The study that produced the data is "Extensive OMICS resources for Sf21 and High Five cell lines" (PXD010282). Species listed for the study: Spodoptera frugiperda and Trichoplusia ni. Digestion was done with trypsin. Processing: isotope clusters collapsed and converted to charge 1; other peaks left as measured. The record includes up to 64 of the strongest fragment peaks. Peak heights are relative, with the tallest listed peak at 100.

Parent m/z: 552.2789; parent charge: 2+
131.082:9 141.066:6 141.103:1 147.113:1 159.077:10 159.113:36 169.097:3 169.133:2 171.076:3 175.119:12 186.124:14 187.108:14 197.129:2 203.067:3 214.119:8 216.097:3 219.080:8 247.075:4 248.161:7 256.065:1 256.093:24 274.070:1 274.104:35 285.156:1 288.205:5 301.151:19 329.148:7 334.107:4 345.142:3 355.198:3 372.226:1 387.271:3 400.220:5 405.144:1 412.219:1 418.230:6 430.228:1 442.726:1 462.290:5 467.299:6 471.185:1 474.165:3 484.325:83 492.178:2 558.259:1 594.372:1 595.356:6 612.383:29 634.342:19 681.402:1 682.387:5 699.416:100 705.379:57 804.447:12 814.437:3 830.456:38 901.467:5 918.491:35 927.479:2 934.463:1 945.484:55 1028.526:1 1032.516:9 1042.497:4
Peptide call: ASDMSQPVIR
Assignment confidence: 99%
Alternative assignments: none
Modified residues: none
Monoisotopic mass: 1102.5441 Da
Error: -0.8 ppm
Backbone bonds with an ion: 9 of 9
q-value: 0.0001
Source protein: Small ribosomal subunit protein mS29 (LOC113496668, A0A7E5VUE2)
Species: Trichoplusia ni
Neutral mass: 1102.543 Da
Residues whose order the peaks leave open: none
Ions assigned: {"y6": 699.416, "y4": 484.325, "y8": 945.484, "y7": 830.456, "b3": 274.104, "y5": 612.383, "b3-H2O": 256.093, "y1": 175.119, "b2": 159.077, "y9": 1032.516, "a2": 131.082, "int. MS": 219.080, "y5-NH3": 595.356, "y4-NH3": 467.299, "b2-H2O": 141.066, "y6-NH3": 682.387, "y2": 288.205, "int. SDM": 334.107, "int. DM": 247.075, "int. SD": 203.067, "y3": 387.271, "int. SQ": 216.097, "b5-H2O": 474.165, "y8-H2O": 927.479, "int. PV-CO": 169.133, "int. PV": 197.129, "b5": 492.178, "b4": 405.144, "int. SQPV": 412.219, "y6-H2O": 681.402}